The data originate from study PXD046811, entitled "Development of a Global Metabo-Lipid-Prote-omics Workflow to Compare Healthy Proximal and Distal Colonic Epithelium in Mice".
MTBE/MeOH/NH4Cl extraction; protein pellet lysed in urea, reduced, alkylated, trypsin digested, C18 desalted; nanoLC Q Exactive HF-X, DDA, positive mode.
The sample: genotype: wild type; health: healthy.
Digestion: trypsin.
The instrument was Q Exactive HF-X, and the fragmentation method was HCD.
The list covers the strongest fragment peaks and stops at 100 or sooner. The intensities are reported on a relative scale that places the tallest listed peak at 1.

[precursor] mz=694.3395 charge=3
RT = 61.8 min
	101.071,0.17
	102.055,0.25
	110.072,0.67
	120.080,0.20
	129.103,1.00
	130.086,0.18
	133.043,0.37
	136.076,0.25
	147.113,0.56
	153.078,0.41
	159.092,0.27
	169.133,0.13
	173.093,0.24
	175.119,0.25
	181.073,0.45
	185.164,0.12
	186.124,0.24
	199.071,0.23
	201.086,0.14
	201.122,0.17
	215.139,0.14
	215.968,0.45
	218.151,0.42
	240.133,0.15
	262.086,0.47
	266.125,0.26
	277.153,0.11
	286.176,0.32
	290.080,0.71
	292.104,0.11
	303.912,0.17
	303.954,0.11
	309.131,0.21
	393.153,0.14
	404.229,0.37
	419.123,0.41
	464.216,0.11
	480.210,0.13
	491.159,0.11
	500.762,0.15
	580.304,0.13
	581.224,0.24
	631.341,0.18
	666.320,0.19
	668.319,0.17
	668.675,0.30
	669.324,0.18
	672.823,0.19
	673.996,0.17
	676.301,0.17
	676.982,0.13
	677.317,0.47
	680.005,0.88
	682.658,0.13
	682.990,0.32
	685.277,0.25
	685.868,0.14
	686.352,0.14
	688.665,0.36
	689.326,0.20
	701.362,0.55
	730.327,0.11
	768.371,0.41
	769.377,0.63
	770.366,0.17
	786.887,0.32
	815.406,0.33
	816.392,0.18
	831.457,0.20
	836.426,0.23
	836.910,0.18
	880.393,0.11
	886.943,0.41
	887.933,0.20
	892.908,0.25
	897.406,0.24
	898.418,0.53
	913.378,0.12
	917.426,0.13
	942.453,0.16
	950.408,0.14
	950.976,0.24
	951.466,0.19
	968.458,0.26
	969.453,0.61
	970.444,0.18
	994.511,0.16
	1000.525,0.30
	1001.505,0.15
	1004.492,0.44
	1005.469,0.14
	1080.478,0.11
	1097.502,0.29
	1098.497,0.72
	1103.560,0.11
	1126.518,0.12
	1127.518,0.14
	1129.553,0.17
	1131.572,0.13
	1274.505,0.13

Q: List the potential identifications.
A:
1. [+43.0058]-HQTVLDNTEGKNPAEWAK: probable, 90%

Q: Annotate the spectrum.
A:
- y1-H2O, 129.103
- immonium H, 110.072
- y1, 147.113
- y6, 701.362
- b1, 181.073
- y2, 218.151
- y16^2, 886.943
- a1, 153.078
- y3, 404.229
- precursor-NH3^3, 688.665
- y7, 815.406
- y14^2, 786.887
- y9, 1000.525
- immonium W, 159.092
- immonium E, 102.055
- y17^2, 950.976
- y15^2, 836.426
- b2, 309.131
- y12^2, 672.823
- y1-NH3, 130.086
- y2-NH3, 201.122
- immonium Q, 101.071
- y10, 1129.553
- y17-NH3^2, 942.453
- y9^2, 500.762
- b3-NH3, 393.153
- b2-NH3, 292.104

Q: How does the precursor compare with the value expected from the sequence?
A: Using the theoretical m/z of 694.3397, one obtains an error of -0.3 ppm.

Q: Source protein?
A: Serotransferrin (Tf, Q921I1), residues 555 to 572 (not unique: other genes encoding it, 1).

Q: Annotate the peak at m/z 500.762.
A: The m/z 500.762 peak is y9^2, meaning the last 9 residues (GKNPAEWAK), charge 2+.

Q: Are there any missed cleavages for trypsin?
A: 1 found, after K11.